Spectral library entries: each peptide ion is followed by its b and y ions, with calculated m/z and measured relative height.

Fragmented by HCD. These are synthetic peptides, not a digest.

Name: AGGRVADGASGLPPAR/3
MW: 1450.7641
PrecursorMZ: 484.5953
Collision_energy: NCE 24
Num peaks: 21
220.634 260 y_4++
221.132 40 b_5++
277.176 10 y_5++
342.675 10 b_8++
343.209 40 y_3
378.193 40 b_9++
421.709 30 b_10++
440.262 999 y_4
441.257 140 b_5
450.220 100 b_11++
506.762 50 b_12++
512.294 10 b_6
553.346 40 y_5
610.367 100 y_6
627.321 40 b_7
684.342 50 b_8
697.399 70 y_7
755.379 100 b_9
842.411 30 b_10
899.433 320 b_11
1012.517 70 b_12

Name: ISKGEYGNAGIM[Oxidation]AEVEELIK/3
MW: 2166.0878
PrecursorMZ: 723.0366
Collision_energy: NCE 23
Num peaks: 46
147.113 240 y_1
201.123 60 b_2
260.197 120 y_2
329.218 20 b_3
365.721 10 y_6++
373.281 70 y_3
386.240 10 b_4
425.209 20 b_8++
460.727 80 b_9++
465.761 20 y_8++
489.238 260 b_10++
502.324 110 y_4
515.282 140 b_5
539.278 739 y_9++
545.780 270 b_11++
595.820 230 y_10++
619.298 430 b_12++
624.331 130 y_11++
631.366 270 y_5
654.816 160 b_13++
659.850 190 y_12++
678.346 150 b_6
719.338 220 b_14++
730.435 470 y_6
735.367 50 b_7
745.382 90 y_14++
768.872 80 b_15++
826.914 140 y_15++
833.393 50 b_16++
849.410 180 b_8
859.477 500 y_7
891.435 20 y_16++
897.914 80 b_17++
919.946 20 y_17++
920.447 250 b_9
930.514 919 y_8
954.456 80 b_18++
977.469 569 b_10
983.993 50 y_18++
1010.998 60 b_19++
1027.509 100 y_19++
1077.550 999 y_9
1090.553 310 b_11
1190.634 70 y_10
1237.588 40 b_12
1247.655 100 y_11

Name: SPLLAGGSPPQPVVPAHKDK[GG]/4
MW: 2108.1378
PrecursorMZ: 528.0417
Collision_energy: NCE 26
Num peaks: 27
185.092 30 b_2
298.176 70 b_3
321.172 20 y_4++
368.877 160 y_9+++
405.217 120 y_6++
411.260 70 b_4
443.914 40 y_11+++
454.751 120 y_7++
476.265 430 y_12+++
482.297 90 b_5
504.278 60 y_3
505.276 20 y_13+++
539.319 20 b_6
552.812 999 y_9++
596.340 60 b_7
616.841 20 y_10++
641.337 40 y_4
665.367 490 y_11++
683.372 440 b_8
712.374 20 y_5
713.894 100 y_12++
780.425 60 b_9
809.426 480 y_6
908.495 100 y_7
1005.536 20 b_11
1007.563 20 y_8
1104.616 90 y_9

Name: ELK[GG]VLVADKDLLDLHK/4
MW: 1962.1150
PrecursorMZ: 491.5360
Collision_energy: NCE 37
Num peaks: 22
147.113 310 y_1
199.132 60 y_3++
243.134 130 b_2
284.172 789 y_2
313.187 80 y_5++
397.256 599 y_3
485.272 440 b_3
491.290 370 y_8++
491.782 220 b_8++
512.283 759 y_4
548.803 340 y_9++
584.322 999 y_10++
625.367 559 y_5
633.856 450 y_11++
690.398 130 y_12++
697.424 170 b_5
738.451 509 y_6
853.478 889 y_7
981.573 180 y_8
982.557 120 b_8
1096.600 250 y_9
1167.637 180 y_10

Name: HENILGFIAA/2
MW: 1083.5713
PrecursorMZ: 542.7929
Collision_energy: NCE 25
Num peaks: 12
161.092 390 y_2
274.176 70 y_3
332.674 40 b_6++
406.208 300 b_7++
462.751 310 b_8++
494.236 50 b_4
498.269 100 b_9++
607.320 80 b_5
664.341 300 b_6
811.410 999 b_7
924.494 599 b_8
995.531 20 b_9

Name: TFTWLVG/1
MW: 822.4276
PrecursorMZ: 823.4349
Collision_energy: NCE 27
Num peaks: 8
175.108 34 y_2
249.123 258 b_2
288.192 103 y_3
350.171 706 b_3
474.271 155 y_4
536.250 620 b_4
649.334 999 b_5
748.403 431 b_6

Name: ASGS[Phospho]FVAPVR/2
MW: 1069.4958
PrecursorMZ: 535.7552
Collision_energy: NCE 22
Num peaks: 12
159.076 70 b_2
175.119 50 y_1
216.098 999 b_3
371.240 270 y_3
383.096 20 b_4
442.277 509 y_4
500.237 70 y_9++
541.346 260 y_5
629.233 50 b_6
688.414 80 y_6
700.270 30 b_7
912.434 60 y_8

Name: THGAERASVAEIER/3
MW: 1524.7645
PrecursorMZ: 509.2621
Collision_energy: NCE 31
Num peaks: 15
175.119 50 y_1
239.114 270 b_2
296.135 20 b_3
417.246 20 y_3
455.230 10 b_9++
490.749 10 b_10++
515.786 20 y_9++
546.288 20 y_4
555.270 30 b_11++
580.307 10 y_10++
615.826 50 y_11++
617.325 40 y_5
644.336 999 y_12++
712.866 20 y_13++
803.426 10 y_7

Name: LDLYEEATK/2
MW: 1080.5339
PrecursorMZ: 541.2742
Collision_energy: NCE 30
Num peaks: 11
147.113 50 y_1
229.118 769 b_2
248.160 100 y_2
319.198 120 y_3
342.202 160 b_3
427.219 100 y_7++
448.240 180 y_4
577.283 619 y_5
740.346 999 y_6
853.430 979 y_7
968.457 789 y_8

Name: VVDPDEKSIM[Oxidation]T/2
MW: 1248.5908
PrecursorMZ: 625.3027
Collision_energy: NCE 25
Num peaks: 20
120.066 50 y_1
199.144 899 b_2
267.101 210 y_2
314.171 839 b_3
380.185 20 y_3
467.217 50 y_4
468.721 869 y_8++
526.234 649 y_9++
565.774 100 b_10++
575.768 40 y_10++
595.312 70 y_5
655.293 30 b_6
724.355 90 y_6
839.382 100 y_7
870.420 20 b_8
936.434 999 y_8
983.504 80 b_9
1051.461 959 y_9
1130.540 10 b_10
1150.530 50 y_10

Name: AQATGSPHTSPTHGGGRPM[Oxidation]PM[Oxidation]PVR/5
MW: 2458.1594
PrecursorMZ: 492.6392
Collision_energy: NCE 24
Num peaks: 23
175.119 20 y_1
200.103 599 b_2
271.140 80 b_3
441.885 130 y_12+++
482.224 40 b_16+++
507.919 40 y_14+++
508.262 40 y_8++
518.246 60 b_11++
536.929 30 y_15+++
565.284 40 y_10++
568.770 20 b_12++
570.612 100 y_16+++
593.795 999 y_11++
616.298 70 y_17+++
648.649 340 y_18+++
662.324 50 y_12++
677.660 20 y_19+++
696.667 280 y_20+++
730.349 50 y_21+++
761.374 20 y_14++
804.890 20 y_15++
855.414 20 y_16++
938.433 10 b_10

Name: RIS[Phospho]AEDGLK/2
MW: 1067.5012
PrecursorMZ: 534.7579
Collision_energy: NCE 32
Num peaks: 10
147.113 999 y_1
260.197 120 y_2
270.192 160 b_2
317.218 649 y_3
432.245 100 y_4
632.325 130 y_6
637.271 120 b_5
752.297 190 b_6
809.319 240 b_7
922.403 150 b_8

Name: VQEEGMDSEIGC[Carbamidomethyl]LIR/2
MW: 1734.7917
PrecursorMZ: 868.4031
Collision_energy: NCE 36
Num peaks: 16
175.119 400 y_1
228.134 729 b_2
288.203 80 y_2
357.177 220 b_3
401.287 120 y_3
543.241 20 b_5
561.318 110 y_4
618.339 619 y_5
731.423 549 y_6
860.466 200 y_7
947.498 999 y_8
1062.525 579 y_9
1193.565 200 y_10
1250.587 699 y_11
1379.629 290 y_12
1508.672 340 y_13

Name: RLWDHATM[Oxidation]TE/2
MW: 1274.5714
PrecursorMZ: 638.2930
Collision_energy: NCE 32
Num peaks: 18
148.060 150 y_1
249.108 180 y_2
270.192 50 b_2
354.682 839 b_5++
390.201 519 b_6++
396.144 140 y_3
440.725 789 b_7++
456.272 200 b_3
497.191 110 y_4
514.243 589 b_8++
564.766 220 b_9++
571.299 999 b_4
705.287 50 y_6
708.358 649 b_5
779.395 699 b_6
820.314 50 y_7
880.442 330 b_7
1027.478 70 b_8